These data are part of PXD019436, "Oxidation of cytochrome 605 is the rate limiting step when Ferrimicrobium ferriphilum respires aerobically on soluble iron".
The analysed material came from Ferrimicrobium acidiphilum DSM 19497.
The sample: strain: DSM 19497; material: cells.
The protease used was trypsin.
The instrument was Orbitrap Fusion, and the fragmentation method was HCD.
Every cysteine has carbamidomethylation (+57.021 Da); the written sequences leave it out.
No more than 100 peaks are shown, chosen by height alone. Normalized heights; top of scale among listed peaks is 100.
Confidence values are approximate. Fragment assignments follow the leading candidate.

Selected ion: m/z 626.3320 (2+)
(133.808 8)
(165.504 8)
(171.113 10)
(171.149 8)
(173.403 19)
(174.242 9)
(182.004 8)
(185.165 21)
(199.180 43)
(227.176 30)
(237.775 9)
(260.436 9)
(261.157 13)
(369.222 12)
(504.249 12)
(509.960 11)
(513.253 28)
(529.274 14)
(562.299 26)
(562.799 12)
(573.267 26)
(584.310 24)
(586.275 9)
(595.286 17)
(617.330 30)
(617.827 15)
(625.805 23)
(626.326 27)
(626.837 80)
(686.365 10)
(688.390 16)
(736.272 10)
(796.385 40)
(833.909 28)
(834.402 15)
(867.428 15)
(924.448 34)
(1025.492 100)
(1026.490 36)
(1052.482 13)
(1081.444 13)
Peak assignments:
- 261.157: y2 +NK
- 796.385: y7
- 867.428: y8 +A
- 924.448: y9 +G
- 1025.492: y10 +T
- 513.253: y10++
- 227.176: b2 +LL
- 504.249: y10-H2O++
- 199.180: a2
- 617.330: parent-H2O++
- 617.827: parent-H2O++ isotope
- 1026.490: y10 isotope
Sequences that fit:
1. LLTGAGTYVDNK | 90%
Precursor mass error: -1.0 ppm; Bonds covered: 5 of 11; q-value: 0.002; Protein match: Carbon monoxide dehydrogenase large chain (cutL4, A0A0D8FQ56); Protein positions: 18-29; Neutral mass: 1250.649 Da